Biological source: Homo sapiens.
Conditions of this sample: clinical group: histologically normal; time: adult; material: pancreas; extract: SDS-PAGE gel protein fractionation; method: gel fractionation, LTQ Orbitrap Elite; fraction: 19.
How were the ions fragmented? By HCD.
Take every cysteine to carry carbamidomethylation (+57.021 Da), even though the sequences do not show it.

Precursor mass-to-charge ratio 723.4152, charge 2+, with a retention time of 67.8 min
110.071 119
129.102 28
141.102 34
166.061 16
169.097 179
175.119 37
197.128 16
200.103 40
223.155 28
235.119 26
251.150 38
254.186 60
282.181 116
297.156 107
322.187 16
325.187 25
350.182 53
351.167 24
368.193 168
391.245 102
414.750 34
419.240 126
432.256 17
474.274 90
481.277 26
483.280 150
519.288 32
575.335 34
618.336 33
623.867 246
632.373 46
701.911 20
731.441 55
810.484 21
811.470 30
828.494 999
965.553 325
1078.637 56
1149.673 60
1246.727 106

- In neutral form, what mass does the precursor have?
  The value is 1444.816 Da, the product of (m/z − 1.00728) and 2.

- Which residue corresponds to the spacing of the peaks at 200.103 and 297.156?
  The gap amounts to 97.053; the matching residue is proline (P) at residue mass 97.053.

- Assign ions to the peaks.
  - y1 +R, 175.119
- y4 +GLS, 432.256
- y5 +S, 519.288
- y6 +L, 632.373
- y7 +V, 731.441
- y8 +P, 828.494
- y8(2+), 414.750
- y9 +H, 965.553
- y9(2+), 483.280
- y10 +I, 1078.637
- y11 +A, 1149.673
- y11(2+), 575.335
- y12 +P, 1246.727
- y12(2+), 623.867
- b2 +[Carbamyl]-GV, 200.103
- b3 +P, 297.156
- b4 +A, 368.193
- b5 +I, 481.277
- b6 +H, 618.336
- y8-H2O, 810.484
- y8-NH3, 811.470
- y9-H2O(2+), 474.274
- b4-H2O, 350.182
- int. PA-CO, 141.102
- int. PA, 169.097
- int. VP, 197.128
- int. IH-CO, 223.155
- int. HP, 235.119
- int. IH, 251.150
- int. PAI, 282.181
- int. AIH, 322.187
- int. PAIH, 419.240
- H immonium, 110.071

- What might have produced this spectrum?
  [Carbamyl]-GVPAIHPVLSGLSR
Posterior probability: 0.99
Next best: none in contention